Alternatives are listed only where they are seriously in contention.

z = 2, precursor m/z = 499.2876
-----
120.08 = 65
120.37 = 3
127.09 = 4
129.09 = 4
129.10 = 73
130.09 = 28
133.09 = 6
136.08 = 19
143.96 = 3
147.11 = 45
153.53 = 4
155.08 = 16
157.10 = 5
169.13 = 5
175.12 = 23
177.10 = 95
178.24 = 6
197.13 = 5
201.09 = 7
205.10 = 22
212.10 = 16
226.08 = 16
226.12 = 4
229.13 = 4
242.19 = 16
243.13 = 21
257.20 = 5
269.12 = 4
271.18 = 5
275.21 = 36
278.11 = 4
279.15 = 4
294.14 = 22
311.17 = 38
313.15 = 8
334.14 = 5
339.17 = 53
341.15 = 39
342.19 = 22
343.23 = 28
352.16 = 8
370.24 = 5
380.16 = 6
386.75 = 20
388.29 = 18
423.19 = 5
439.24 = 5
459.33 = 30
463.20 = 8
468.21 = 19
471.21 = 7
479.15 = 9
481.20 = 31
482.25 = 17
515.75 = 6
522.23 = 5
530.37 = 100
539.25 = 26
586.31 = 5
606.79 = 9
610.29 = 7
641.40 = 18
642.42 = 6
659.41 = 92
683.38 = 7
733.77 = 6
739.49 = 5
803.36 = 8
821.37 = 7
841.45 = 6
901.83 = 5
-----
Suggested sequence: [Gln->pyro-Glu]-QNLEAALKK
ID confidence: confident, 99%
Alternative assignments: none found
Mods: cyclisation to pyroglutamate on the N-terminus; Theoretical neutral mass: 996.5604 Da; Explained intensity: 51%; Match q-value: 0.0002
Assignments: 129.10 (y_1-H2O) | 130.09 (y_1-NH3) | 147.11 (y_1) | 201.09 (int(EA)) | 226.08 (b_2) | 242.19 (int(LK)) | 243.13 (int(LE)) | 257.20 (y_2-H2O) | 275.21 (y_2) | 311.17 (a_3) | 339.17 (b_3) | 386.75 (y_7²⁺) | 388.29 (y_3) | 459.33 (y_4) | 468.21 (b_4) | 530.37 (y_5) | 539.25 (b_5) | 610.29 (b_6) | 641.40 (y_6-H2O) | 659.41 (y_6)

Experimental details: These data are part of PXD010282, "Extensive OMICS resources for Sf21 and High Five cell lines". The study's record names Spodoptera frugiperda and Trichoplusia ni. The sample: strain: High Five; material: cells; extract: tryptic peptides, high pH reversed-phase prefractionated; method: MaxQuant Andromeda peak list, HCD FTMS. The enzyme used for digestion was trypsin. Fragment peaks have been charge-reduced to 1+ wherever their charge could be determined.